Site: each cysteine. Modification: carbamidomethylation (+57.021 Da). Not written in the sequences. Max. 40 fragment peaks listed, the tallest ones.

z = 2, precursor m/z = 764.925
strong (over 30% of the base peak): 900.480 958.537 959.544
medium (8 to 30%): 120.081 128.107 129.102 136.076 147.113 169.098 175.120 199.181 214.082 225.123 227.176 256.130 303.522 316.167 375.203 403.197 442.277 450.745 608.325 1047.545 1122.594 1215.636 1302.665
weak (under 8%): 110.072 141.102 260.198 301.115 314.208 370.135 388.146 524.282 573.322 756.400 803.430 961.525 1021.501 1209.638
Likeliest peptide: LLSPAFPMVMPGIR
ID confidence: 0.99
Chemical formula: C71H117N17O16S2 | Theoretical neutral mass: 1527.8306 Da | Matched intensity: 54% | Bonds covered: 8 of 13 | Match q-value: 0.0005 | Protein: UbiD family decarboxylase (KB449_04795, A0ABT6TBS2) | Position in protein: 331-344 | Stretches of unproven order: P4-A5, M8-V9, P11-I13
What each peak is:
120.081	F immonium
141.102	int. PA-CO
169.098	int. PA
175.120	y1+
199.181	a2+
227.176	b2+
256.130	int. SPA
314.208	b3+
316.167	int. PAF
403.197	int. SPAF
442.277	y4+
450.745	y8++
524.282	y9++
573.322	y5+
608.325	y11++
756.400	prec-NH3++
803.430	y7+
900.480	y8+
1047.545	y9+
1215.636	y11+
1302.665	y12+

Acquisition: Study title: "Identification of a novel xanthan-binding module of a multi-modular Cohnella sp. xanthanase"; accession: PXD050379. Taxon: Cohnella sp. Recorded for this sample: strain: 56 VKM B-36720; genome: JAZDQE000000000; material: culture supernatant (secretome); extract: in-gel tryptic digest. Digestion: trypsin. Spectra from Q Exactive HF, fragmentation method HCD.